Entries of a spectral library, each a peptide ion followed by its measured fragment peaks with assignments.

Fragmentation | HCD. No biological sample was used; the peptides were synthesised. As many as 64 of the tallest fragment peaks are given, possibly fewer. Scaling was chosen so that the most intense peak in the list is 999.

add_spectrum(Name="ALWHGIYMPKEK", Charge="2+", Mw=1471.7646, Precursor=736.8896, mz_array=np.array([110.071, 120.080, 129.102, 130.086, 136.076, 147.113, 157.133, 159.091, 175.118, 185.128, 195.087, 224.117, 226.154, 240.134, 241.081, 258.144, 259.093, 269.159, 276.155, 277.162, 284.159, 286.139, 290.159, 296.149, 307.117, 308.171, 324.145, 334.175, 337.185, 355.197, 373.211, 381.165, 404.251, 471.233, 478.736, 480.269, 483.293, 494.250, 501.302, 508.266, 526.271, 537.289, 551.787, 560.313, 565.286, 574.282, 602.274, 632.345, 650.381, 657.311, 673.340, 678.372, 719.357, 795.402, 813.441, 819.398, 841.436, 908.483, 965.513, 972.457, 1083.506, 1100.539, 1101.528, 1102.573]), intensity_array=np.array([764, 62, 623, 139, 201, 190, 190, 993, 94, 66, 225, 86, 802, 225, 61, 448, 125, 77, 359, 96, 51, 69, 69, 131, 84, 171, 313, 181, 84, 280, 57, 125, 132, 212, 52, 134, 114, 72, 999, 119, 77, 53, 207, 87, 342, 86, 317, 153, 116, 61, 375, 240, 49, 155, 96, 101, 300, 54, 363, 167, 72, 122, 83, 171]), label=["immonium H", "", "y1-H2O+", "y1-NH3+", "immonium Y", "y1+", "a2+", "immonium W", "", "b2+", "internal HG", "", "internal PK", "", "", "y2-H2O+", "", "", "y2+", "", "", "", "", "internal WH-CO", "", "internal HGI", "internal WH", "internal GIY", "internal PKE-H2O", "internal PKE", "", "internal WHG", "y3+", "internal HGIY", "", "a4+", "y4-H2O+", "internal LWHG", "y4+", "b4+", "", "a5+", "y9++", "", "b5+", "", "", "y5+", "a6+", "", "", "b6+", "", "y6+", "a7+", "", "b7+", "y7+", "y8+", "", "", "", "", "y9+"])
ID confidence: almost certain

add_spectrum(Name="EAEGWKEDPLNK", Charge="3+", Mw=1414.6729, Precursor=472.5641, mz_array=np.array([120.081, 129.102, 130.050, 130.086, 132.081, 136.076, 147.113, 155.081, 159.092, 173.092, 173.127, 183.076, 183.149, 187.070, 187.087, 199.181, 201.086, 209.091, 211.144, 216.113, 226.118, 236.149, 240.133, 243.147, 244.104, 244.131, 261.155, 284.124, 298.155, 312.118, 315.182, 325.186, 326.169, 343.197, 355.149, 369.141, 373.172, 374.239, 413.720, 422.231, 453.282, 454.267, 483.237, 501.241, 509.214, 515.272, 527.221, 543.782, 555.218, 583.310, 586.319, 599.300, 608.304, 612.273, 616.273, 697.349, 698.339, 715.362, 719.358, 727.302, 745.310, 826.417, 843.457, 927.384]), intensity_array=np.array([87, 999, 105, 133, 68, 68, 280, 801, 487, 274, 54, 480, 82, 132, 75, 71, 102, 72, 108, 144, 182, 291, 67, 64, 98, 156, 641, 55, 72, 113, 75, 141, 75, 60, 57, 72, 306, 182, 134, 331, 62, 73, 70, 78, 96, 82, 75, 322, 106, 53, 183, 164, 99, 95, 208, 88, 53, 293, 55, 236, 92, 69, 204, 84]), label=["", "y1-H2O+", "", "y1-NH3+", "", "", "y1+", "", "immonium W", "a2+", "", "b2-H2O+", "internal PL-CO", "internal EG", "", "", "b2+", "", "internal PL", "", "", "y4++", "", "y2-H2O+", "", "y2-NH3+", "y2+", "", "", "b3-H2O+", "internal WK", "internal PLN", "internal DPL", "", "", "b4-H2O+", "internal KED", "y3+", "y7-NH3++", "y7++", "y4-H2O+", "y4-NH3+", "", "internal EGWK", "", "y8++", "", "y9++", "b5-H2O+", "", "y5+", "y10-H2O++", "y10++", "", "", "y6-H2O+", "y6-NH3+", "y6+", "", "", "", "", "y7+", "b8-H2O+"])
ID confidence: almost certain

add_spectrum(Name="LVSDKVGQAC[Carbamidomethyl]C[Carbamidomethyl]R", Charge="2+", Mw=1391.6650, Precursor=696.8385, mz_array=np.array([129.102, 129.113, 175.118, 183.149, 185.165, 203.064, 213.160, 226.119, 244.129, 300.192, 313.150, 331.161, 335.149, 397.208, 402.236, 412.219, 415.219, 430.228, 459.517, 489.733, 495.177, 511.288, 525.307, 528.158, 529.296, 543.312, 547.246, 566.216, 570.797, 581.761, 590.762, 614.387, 624.374, 631.286, 631.795, 633.315, 640.296, 642.382, 651.339, 660.294, 665.315, 674.828, 677.249, 679.323, 687.319, 687.834, 688.330, 688.822, 694.271, 699.406, 734.270, 751.296, 833.348, 850.364, 860.352, 978.460, 979.482, 1076.454, 1093.484, 1162.518, 1163.487, 1180.516, 1247.621, 1279.586]), intensity_array=np.array([288, 17, 42, 13, 355, 12, 171, 47, 72, 37, 74, 129, 29, 16, 12, 49, 60, 103, 14, 181, 71, 15, 21, 12, 24, 70, 83, 130, 12, 41, 355, 26, 58, 17, 25, 48, 109, 133, 12, 14, 86, 12, 19, 32, 19, 71, 95, 26, 90, 24, 40, 999, 22, 584, 14, 149, 56, 17, 89, 20, 40, 420, 13, 15]), label=["", "immonium R", "y1+", "", "a2+", "internal SD", "b2+", "", "internal DK", "b3+", "internal SDK-H2O", "internal SDK", "y2+", "b4-H2O+", "", "", "b4+", "internal VSDK", "", "y8++", "y3+", "", "b5-H2O+", "", "", "b5+", "y9++", "y4+", "", "y10-H2O++", "y10++", "a6+", "b6-H2O+", "y11-H2O++", "", "", "y11++", "b6+", "", "", "", "", "y5-NH3+", "", "", "parent-H2O++", "parent-NH3++", "", "y5+", "b7+", "y6-NH3+", "y6+", "", "y7+", "", "y8+", "", "y9-NH3+", "y9+", "", "y10-NH3+", "y10+", "", "y11+"])
ID confidence: almost certain

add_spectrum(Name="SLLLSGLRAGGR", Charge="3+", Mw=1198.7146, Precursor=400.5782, mz_array=np.array([110.071, 112.087, 115.087, 120.081, 128.107, 129.102, 130.087, 136.076, 143.118, 147.113, 158.093, 171.113, 173.128, 175.119, 183.112, 199.180, 201.123, 226.153, 227.024, 227.175, 240.133, 242.868, 258.145, 276.892, 289.163, 310.077, 310.187, 335.193, 340.908, 343.173, 343.706, 354.066, 360.198, 366.159, 378.707, 387.222, 394.153, 397.220, 414.244, 434.756, 439.242, 443.763, 474.280, 491.300, 499.272, 500.306, 512.298, 612.352, 617.336, 626.373, 669.378, 712.413, 713.404, 730.414, 731.413, 737.438, 738.407, 739.393, 756.410, 773.440, 797.494, 826.491, 843.501, 869.493]), intensity_array=np.array([56, 55, 27, 102, 50, 111, 34, 20, 36, 29, 27, 15, 999, 129, 20, 230, 225, 15, 62, 81, 26, 17, 36, 62, 33, 26, 18, 18, 105, 25, 49, 39, 137, 20, 38, 231, 56, 24, 16, 39, 18, 333, 18, 35, 77, 478, 18, 33, 57, 20, 112, 21, 84, 37, 49, 24, 24, 18, 325, 26, 20, 31, 57, 75]), label=["", "immonium R-NH3", "", "", "", "", "", "", "internal GL-CO", "", "y1-NH3+", "internal GL", "a2+", "y1+", "b2-H2O+", "internal LL-CO", "b2+", "", "", "internal LL", "internal LSG-H2O", "", "internal LSG", "", "y3+", "", "", "y7-NH3++", "", "y4-NH3+", "y7++", "", "y4+", "", "y8-NH3++", "y8++", "", "", "internal SGLR", "y9-H2O++", "", "y9++", "", "y10-H2O++", "y5-NH3+", "y10++", "", "y6-NH3+", "", "", "y7-NH3+", "", "", "", "", "", "", "", "y8-NH3+", "y8+", "", "", "", "y9-NH3+"])
ID confidence: almost certain